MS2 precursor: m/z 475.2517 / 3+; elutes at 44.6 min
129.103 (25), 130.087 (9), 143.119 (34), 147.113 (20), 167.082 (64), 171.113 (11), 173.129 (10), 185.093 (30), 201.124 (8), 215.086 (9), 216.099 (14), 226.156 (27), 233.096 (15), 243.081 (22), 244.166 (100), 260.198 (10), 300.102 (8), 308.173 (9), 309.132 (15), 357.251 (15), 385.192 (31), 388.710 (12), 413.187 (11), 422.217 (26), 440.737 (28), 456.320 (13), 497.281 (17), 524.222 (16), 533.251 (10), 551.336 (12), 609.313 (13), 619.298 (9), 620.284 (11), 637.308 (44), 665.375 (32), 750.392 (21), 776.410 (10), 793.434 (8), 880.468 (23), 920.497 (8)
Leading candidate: EMGLLSQNGHIPK
Confidence: very high
Molecular formula: C61H102N18O19S
Mass error: +3.0 ppm
Intensity explained: 64%
Protein match: Kinesin-like protein KIF18A (KIF18A, Q8NI77)
Measured neutral mass: 1422.733 Da
Matched peaks:
y2 244.166
int GL-CO 143.119
y6 665.375
y8 2+ 440.737
y2-H2O 226.156
int NGHI 422.217
y1-H2O 129.103
y8 880.468
b2-H2O 243.081
y1 147.113
y9 2+ 497.281
a2 233.096
int NGH 309.132
y3 357.251
int SQ 216.099
y5 551.336
y7-NH3 2+ 388.710
b4-H2O 413.187
int GL 171.113
int LS-CO 173.129
y7-NH3 776.410
int GHI 308.173
y1-NH3 130.087
int LS 201.124
y7 793.434
b3-H2O 300.102

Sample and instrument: Taxon: Homo sapiens. Digestion was done with trypsin. The experiment used HCD for fragmentation.